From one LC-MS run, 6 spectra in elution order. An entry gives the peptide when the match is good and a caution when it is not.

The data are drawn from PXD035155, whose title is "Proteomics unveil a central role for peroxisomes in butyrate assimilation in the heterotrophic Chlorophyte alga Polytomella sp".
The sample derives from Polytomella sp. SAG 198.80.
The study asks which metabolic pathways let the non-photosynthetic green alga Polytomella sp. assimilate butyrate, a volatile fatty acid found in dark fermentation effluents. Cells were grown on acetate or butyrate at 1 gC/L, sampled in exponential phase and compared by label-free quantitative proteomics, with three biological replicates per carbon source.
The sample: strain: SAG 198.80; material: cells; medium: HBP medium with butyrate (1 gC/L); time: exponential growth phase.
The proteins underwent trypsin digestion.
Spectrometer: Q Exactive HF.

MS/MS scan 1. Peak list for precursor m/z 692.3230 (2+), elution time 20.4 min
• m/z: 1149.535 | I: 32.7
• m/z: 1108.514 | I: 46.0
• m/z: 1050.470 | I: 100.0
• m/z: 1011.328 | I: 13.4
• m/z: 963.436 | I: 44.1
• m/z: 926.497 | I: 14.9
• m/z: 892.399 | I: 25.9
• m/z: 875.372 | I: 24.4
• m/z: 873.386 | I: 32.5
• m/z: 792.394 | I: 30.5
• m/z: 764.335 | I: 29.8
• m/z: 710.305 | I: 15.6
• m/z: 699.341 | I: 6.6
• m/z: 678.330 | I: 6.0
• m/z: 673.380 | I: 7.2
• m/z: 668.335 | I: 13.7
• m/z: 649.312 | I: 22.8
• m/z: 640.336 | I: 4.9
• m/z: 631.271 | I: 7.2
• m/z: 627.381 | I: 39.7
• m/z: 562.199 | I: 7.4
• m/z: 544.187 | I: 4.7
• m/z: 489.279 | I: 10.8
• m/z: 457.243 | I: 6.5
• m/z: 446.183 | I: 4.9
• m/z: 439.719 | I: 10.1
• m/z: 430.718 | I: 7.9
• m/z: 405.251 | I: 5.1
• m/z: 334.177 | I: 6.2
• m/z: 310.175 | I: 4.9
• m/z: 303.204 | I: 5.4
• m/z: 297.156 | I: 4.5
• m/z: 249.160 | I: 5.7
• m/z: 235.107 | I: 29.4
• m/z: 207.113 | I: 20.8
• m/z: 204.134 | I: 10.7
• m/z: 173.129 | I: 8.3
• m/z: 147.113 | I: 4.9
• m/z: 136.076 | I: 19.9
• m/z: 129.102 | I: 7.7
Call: YAVSAQN[+0.9840]C[+57.0215]WVGK
Confidence in the match: confident, 99%
Modifications: deamidation on N7 and carbamidomethylation on C8 | Bonds covered: 10 of 11
Fragment assignments:
y1-H2O 129.102
immonium Y 136.076
y1 147.113
y2 204.134
a2 207.113
b2 235.107
y3 303.204
b3 334.177
int(C[+57.0215]WV) 446.183
y4 489.279
y5 649.312
y6 764.335
y7-NH3 875.372
y7 892.399
y8 963.436
y9 1050.470
y10 1149.535

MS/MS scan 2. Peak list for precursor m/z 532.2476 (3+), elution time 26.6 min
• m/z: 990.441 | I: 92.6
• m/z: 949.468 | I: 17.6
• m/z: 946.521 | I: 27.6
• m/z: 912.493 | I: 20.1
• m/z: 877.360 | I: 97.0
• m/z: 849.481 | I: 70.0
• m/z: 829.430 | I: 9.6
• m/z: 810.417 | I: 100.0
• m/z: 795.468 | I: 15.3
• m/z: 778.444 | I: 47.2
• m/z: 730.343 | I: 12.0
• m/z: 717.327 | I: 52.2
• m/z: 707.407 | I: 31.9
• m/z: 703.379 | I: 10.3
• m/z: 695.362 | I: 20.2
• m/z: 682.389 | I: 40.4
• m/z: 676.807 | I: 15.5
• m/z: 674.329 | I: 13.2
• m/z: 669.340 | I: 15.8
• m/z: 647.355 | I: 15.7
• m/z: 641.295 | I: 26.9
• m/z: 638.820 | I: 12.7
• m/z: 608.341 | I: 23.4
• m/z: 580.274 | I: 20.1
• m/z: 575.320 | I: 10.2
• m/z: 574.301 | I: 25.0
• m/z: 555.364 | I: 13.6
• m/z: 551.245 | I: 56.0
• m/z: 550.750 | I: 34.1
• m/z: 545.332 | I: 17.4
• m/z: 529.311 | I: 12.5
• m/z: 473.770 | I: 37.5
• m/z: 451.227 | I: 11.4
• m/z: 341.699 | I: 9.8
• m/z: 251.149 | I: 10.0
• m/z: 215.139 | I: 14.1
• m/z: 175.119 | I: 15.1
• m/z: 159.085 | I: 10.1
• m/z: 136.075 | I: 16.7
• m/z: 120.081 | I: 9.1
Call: no peptide assigned

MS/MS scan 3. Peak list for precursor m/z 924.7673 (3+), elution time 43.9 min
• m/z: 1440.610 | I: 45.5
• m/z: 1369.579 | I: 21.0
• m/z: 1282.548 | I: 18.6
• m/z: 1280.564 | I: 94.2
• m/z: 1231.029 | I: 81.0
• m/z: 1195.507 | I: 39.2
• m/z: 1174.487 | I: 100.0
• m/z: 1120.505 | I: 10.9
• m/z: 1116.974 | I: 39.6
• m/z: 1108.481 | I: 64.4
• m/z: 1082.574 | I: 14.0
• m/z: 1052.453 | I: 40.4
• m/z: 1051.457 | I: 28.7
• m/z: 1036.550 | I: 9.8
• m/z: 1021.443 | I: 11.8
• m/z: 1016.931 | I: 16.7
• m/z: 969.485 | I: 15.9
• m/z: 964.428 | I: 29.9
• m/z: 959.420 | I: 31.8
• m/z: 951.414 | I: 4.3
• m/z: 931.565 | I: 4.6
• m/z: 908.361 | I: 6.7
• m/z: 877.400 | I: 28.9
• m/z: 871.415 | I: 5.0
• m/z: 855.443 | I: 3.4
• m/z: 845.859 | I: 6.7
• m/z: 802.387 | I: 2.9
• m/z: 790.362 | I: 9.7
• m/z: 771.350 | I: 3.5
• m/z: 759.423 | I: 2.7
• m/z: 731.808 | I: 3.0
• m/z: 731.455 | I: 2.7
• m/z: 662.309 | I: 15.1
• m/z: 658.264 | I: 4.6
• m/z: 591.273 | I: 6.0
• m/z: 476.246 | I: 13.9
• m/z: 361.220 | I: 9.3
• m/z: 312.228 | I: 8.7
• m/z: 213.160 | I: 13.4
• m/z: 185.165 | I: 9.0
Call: VIVLDEADNILDASSSGSSSQADDSVR with a sodium ion in place of a proton (+21.982 Da) (unlocalised)
Confidence in the match: probable, 90%
Fragment assignments:
a2 185.165
b2 213.160
b3 312.228
y3 361.220
y4 476.246
y5 591.273
y6 662.309
y7 790.362
y17 2+ 845.859
b8 855.443
y8 877.400
y19 2+ 959.420
y9 964.428
b9 969.485
y20 2+ 1016.931
y10 1051.457
y21 2+ 1052.453
b10 1082.574
y11 1108.481
y22 2+ 1116.974
y23 2+ 1174.487
y12 1195.507
y24 2+ 1231.029
y25 2+ 1280.564
y13 1282.548
y14 1369.579
y15 1440.610

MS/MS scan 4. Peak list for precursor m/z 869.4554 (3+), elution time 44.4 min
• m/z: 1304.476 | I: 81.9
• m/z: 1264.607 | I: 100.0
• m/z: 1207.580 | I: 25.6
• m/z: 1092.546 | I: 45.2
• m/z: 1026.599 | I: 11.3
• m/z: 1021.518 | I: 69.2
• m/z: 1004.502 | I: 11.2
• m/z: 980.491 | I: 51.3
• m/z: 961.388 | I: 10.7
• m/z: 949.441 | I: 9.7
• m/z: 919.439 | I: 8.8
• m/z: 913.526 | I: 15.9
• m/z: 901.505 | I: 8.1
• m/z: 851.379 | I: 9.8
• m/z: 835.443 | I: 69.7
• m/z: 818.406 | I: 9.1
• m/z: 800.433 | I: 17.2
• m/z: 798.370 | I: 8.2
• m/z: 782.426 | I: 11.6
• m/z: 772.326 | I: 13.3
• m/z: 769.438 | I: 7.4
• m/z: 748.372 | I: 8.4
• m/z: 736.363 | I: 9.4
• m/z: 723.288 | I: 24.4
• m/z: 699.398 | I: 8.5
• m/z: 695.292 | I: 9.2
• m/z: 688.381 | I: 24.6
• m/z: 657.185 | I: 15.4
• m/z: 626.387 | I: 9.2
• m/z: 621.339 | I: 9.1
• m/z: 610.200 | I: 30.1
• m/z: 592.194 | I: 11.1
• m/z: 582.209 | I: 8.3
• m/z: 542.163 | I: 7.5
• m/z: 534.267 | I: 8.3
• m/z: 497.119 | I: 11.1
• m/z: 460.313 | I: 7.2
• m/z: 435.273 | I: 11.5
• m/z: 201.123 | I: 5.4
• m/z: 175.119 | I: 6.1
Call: ILTPHHTIISEVGDAWFNTQGLR via the M+1 peak
Confidence in the match: confident, 99%
Modifications: none | Bonds covered: 11 of 22
Fragment assignments:
y1 175.119
int(IS) 201.123
y6 688.381
b6 699.398
b7-H2O 782.426
b7 800.433
y7-NH3 818.406
y7 835.443
b8 913.526
y8-NH3 1004.502
y8 1021.518
b9 1026.599
y9 1092.546
y10 1207.580
y11 1264.607

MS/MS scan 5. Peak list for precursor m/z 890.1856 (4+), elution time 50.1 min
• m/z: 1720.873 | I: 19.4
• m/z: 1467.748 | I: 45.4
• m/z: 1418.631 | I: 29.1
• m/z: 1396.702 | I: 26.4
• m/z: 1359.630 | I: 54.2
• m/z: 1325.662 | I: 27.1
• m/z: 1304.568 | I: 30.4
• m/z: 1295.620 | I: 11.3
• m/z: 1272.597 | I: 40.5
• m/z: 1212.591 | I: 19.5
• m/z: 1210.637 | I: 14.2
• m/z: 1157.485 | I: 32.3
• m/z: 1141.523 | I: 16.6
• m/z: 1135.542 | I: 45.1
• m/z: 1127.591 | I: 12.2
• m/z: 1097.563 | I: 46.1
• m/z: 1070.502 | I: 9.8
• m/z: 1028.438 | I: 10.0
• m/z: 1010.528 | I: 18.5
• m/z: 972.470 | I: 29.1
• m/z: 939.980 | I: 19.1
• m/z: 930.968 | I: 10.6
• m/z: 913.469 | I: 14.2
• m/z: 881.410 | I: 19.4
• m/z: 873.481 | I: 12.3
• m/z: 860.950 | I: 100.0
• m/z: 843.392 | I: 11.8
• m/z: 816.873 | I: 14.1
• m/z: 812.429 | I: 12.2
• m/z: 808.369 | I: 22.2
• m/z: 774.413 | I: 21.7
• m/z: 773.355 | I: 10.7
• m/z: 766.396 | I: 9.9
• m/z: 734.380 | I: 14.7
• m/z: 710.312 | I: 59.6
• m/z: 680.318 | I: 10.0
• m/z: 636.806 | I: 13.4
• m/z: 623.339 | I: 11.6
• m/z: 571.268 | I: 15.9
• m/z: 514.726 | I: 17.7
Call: M[+15.9949]N[+0.9840]SQVSHLNLYDLFGTPGVAADISHVNTNAQVK
Confidence in the match: possible, 45%
Alternative assignments: M[+15.9949]NSQVSHLN[+0.9840]LYDLFGTPGVAADISHVNTNAQVK (unlikely, 35%); something unlisted (unlikely, 20%)
The fragments leave the site open.
Fragment assignments, taking the likeliest candidate:
b9 2+ 514.726
b10 2+ 571.268
b12 2+ 710.312
y14 2+ 734.380
y7 774.413
y16 2+ 812.429
y17 2+ 860.950
y8 873.481
y19-H2O 2+ 930.968
y19 2+ 939.980
y9 1010.528
b9 1028.438
y10 1097.563
y22 2+ 1127.591
b10 1141.523
y11 1210.637
b11 1304.568
y12 1325.662
y13 1396.702
y14 1467.748
y17 1720.873

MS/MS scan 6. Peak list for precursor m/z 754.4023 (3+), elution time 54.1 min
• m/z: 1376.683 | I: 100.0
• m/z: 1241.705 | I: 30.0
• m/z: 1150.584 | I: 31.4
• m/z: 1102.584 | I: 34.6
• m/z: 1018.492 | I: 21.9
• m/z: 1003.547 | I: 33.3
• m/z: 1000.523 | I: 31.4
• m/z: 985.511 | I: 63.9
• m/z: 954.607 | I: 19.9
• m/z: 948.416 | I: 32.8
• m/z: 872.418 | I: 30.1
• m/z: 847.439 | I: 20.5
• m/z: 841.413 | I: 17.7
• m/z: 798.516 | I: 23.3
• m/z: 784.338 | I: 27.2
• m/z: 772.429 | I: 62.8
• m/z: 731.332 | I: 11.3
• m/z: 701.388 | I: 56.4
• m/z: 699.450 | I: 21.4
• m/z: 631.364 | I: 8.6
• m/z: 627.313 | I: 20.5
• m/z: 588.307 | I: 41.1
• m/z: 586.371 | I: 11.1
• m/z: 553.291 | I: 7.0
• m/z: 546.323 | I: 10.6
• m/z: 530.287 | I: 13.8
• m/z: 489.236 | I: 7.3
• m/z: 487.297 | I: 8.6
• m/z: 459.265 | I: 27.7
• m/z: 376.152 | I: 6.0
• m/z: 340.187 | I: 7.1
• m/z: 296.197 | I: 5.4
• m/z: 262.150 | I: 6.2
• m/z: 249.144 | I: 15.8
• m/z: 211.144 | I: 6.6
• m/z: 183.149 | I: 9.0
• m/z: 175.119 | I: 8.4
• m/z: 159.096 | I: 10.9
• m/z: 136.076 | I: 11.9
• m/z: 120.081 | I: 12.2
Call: FAAVSDDQALASEGVVIVALGAR via the M+2 peak
Confidence in the match: probable, 85%
Alternative assignments: something unlisted (unlikely, 15%)
Modifications: none | Bonds covered: 7 of 22
Fragment assignments:
immonium F 120.081
y1 175.119
a3 262.150
y5 487.297
y6 586.371
y7 699.450
y8 798.516
y10 954.607
b10 1018.492
y13 1241.705